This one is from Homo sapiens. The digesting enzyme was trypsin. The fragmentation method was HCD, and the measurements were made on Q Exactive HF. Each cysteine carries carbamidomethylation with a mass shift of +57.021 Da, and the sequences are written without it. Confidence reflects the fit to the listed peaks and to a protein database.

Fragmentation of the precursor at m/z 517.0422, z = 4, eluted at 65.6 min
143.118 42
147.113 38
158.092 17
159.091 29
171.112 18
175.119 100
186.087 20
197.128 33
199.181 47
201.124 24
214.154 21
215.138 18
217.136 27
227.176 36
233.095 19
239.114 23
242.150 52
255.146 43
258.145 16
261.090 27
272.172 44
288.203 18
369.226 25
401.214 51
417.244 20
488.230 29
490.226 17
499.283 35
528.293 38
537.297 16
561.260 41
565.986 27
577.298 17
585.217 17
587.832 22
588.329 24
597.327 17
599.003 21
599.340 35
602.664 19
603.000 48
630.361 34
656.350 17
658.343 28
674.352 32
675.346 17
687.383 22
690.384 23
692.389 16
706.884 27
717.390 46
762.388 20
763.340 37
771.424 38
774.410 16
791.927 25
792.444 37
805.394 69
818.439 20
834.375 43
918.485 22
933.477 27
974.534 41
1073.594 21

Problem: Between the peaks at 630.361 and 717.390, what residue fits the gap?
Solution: Gap of 87.029 observed, consistent with residue mass 87.032 for serine (S).

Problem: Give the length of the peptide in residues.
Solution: 20 residues in total.

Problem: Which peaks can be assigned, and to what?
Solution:
| m/z | ion |
|---|---|
| 158.092 | y1-NH3 |
| 175.119 | y1 |
| 214.154 | a3 |
| 242.150 | b3 |
| 258.145 | internal-TVG |
| 401.214 | y3 |
| 528.293 | y15(3+) |
| 537.297 | y10(2+) |
| 565.986 | y16(3+) |
| 587.832 | y11(2+) |
| 588.329 | y11(2+) 13C |
| 630.361 | y5 |
| 656.350 | y12(2+) |
| 706.884 | y13(2+) |
| 717.390 | y6 |
| 791.927 | y15(2+) |
| 974.534 | y9 |
| 1073.594 | y10 |

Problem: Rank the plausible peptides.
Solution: GAIQLGITHTVGSLSTKPER [99%]

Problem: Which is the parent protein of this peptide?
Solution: Phosphatidylinositol 4-phosphate 5-kinase type-1 alpha (PIP5K1A, Q99755), residues 87 to 106.

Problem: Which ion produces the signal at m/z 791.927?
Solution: m/z 791.927, ion y15(2+), the last 15 residues (GITHTVGSLSTKPER), charge 2+.

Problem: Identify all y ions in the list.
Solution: y1, y3, y5, y6, y9, y10, y11, y12, y13, y15 and y16.

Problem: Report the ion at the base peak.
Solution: The ion y1 gives the peak at m/z 175.119; it corresponds to the last residue (R), charge 1+.